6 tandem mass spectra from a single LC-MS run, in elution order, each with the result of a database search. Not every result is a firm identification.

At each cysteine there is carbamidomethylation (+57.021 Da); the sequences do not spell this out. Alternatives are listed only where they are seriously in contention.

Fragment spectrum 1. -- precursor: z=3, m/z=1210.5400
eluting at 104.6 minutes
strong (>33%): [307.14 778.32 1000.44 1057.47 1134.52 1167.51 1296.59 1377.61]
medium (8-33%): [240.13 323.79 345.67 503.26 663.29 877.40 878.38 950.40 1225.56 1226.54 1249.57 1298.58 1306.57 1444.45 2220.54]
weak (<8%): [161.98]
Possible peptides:
- LHSACSACLGPAAPAAANSSGDGGAAGDGTVVDCPVCK at M+1: fair, 80%
- LHSACSACLGPAAPAAAN[Deamidated]SSGDGGAAGDGTVVDCPVCK: speculative, 10%
Ion assignments, taking the likeliest candidate: 1296.59 is b13+; 778.32 is y6+; 1000.44 is b9+; 1057.47 is b10+; 1134.52 is y10+; 1377.61 is y13+; 307.14 is y2+; 877.40 is y7+; 1306.57 is y12+; 663.29 is y5+; 1225.56 is b12+; 1249.57 is y11+; 503.26 is y4+; 240.13 is int PAA

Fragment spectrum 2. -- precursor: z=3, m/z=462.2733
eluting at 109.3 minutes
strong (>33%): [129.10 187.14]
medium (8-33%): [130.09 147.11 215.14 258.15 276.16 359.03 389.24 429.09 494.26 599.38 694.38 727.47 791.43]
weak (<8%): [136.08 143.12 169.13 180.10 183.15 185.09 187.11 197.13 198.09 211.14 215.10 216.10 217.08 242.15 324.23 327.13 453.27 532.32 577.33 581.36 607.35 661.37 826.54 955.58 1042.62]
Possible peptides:
- TLQSEVKPILEK: firm, 99%
Ion assignments: 187.14 is a2+; 129.10 is y1-H2O+; 599.38 is y5+; 147.11 is y1+; 215.14 is b2+; 130.09 is y1-NH3+; 727.47 is y6+; 389.24 is y3+; 258.15 is y2-H2O+; 276.16 is y2+; 1042.62 is y9+; 581.36 is y5-H2O+; 826.54 is y7+; 242.15 is int LQ; 211.14 is int PI; 453.27 is int PILE; 183.15 is int PI-CO; 216.10 is int QS; 217.08 is int SE; 577.33 is y10-NH3++; 324.23 is int PIL; 955.58 is y8+; 198.09 is int QS-H2O; 197.13 is b2-H2O+

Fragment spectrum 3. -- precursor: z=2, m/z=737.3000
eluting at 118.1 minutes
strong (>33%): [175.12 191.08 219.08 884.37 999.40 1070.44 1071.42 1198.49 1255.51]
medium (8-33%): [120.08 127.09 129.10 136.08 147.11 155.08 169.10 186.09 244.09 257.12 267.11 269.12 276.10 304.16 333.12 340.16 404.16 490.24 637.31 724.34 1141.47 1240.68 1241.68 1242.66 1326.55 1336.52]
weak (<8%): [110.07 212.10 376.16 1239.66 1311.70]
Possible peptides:
- M[Oxidation]AGGAADCSFWER: firm, 99%
Ion assignments: 191.08 is a2+; 1255.51 is y11+; 219.08 is b2+; 1070.44 is y8+; 999.40 is y7+; 884.37 is y6+; 1198.49 is y10+; 175.12 is y1+; 1141.47 is y9+; 333.12 is b4+; 490.24 is y3+; 340.16 is b5-CH4SO+; 304.16 is y2+; 724.34 is y5+; 276.10 is b3+; 1326.55 is y12+; 120.08 is immonium F; 155.08 is b2-CH4SO+; 257.12 is int AGGA; 404.16 is b5+; 637.31 is y4+; 186.09 is int AGG; 269.12 is b4-CH4SO+; 212.10 is b3-CH4SO+; 376.16 is a5+

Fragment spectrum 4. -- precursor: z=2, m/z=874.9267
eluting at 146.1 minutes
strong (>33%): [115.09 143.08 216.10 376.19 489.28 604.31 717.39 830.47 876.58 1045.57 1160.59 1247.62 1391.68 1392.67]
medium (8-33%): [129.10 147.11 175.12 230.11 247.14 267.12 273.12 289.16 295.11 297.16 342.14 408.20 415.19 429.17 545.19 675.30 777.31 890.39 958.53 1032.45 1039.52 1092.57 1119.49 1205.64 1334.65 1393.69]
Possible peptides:
- [Carbamyl]-VSQGSSDSQILDLSNR: firm, 99%
Ion assignments: 376.19 is y3+; 717.39 is y6+; 604.31 is y5+; 489.28 is y4+; 216.10 is int SQ; 1391.68 is y13+; 1045.57 is y9+; 115.09 is a1+; 1247.62 is y11+; 830.47 is y7+; 1160.59 is y10+; 143.08 is b1+; 1334.65 is y12+; 289.16 is y2+; 175.12 is y1+; 273.12 is int SQG; 415.19 is b4+; 958.53 is y8+; 230.11 is b2+

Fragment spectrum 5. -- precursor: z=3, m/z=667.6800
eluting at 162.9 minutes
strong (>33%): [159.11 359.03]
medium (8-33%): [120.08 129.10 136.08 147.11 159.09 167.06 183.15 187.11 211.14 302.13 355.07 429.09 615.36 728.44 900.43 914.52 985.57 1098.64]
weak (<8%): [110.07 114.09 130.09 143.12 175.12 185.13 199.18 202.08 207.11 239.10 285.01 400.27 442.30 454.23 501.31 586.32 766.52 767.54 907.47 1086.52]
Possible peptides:
- SVDSQFTHLAWINTPRK at M+1: good, 85%
- SVDSQ[Deamidated]FTHLAWINTPRK: speculative, 5%
Ion assignments, taking the likeliest candidate: 159.11 is a2+; 187.11 is b2+; 615.36 is y5+; 120.08 is immonium F; 985.57 is y8+; 914.52 is y7+; 129.10 is y1-H2O+; 728.44 is y6+; 159.09 is immonium W; 1098.64 is y9+; 147.11 is y1+; 302.13 is b3+; 1086.52 is b10+; 110.07 is immonium H; 400.27 is y3+; 185.13 is int LA; 907.47 is y15++; 130.09 is y1-NH3+; 501.31 is y4+

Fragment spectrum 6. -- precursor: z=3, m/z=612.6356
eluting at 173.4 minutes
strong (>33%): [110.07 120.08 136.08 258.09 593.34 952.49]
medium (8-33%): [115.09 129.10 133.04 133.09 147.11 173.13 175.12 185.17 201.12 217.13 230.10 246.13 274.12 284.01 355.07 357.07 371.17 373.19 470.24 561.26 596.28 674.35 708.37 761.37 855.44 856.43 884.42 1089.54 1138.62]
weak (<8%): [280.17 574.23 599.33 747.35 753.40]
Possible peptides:
- PCLVYNHPFDGTFIR: firm, 99%
Ion assignments: 952.49 is y8+; 110.07 is immonium H; 258.09 is b2+; 120.08 is immonium F; 593.34 is y5+; 136.08 is immonium Y; 230.10 is a2+; 175.12 is y1+; 708.37 is y6+; 855.44 is y7+; 371.17 is b3+; 246.13 is int CL-CO; 373.19 is int CLV; 274.12 is int CL; 470.24 is b4+; 1089.54 is y9+; 133.04 is immonium C(cam); 747.35 is b6+

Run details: Organism: Homo sapiens. Sample details: strain: HEK293T; material: cells; method: Q Exactive, data-dependent MS/MS. Precursors were fragmented using HCD.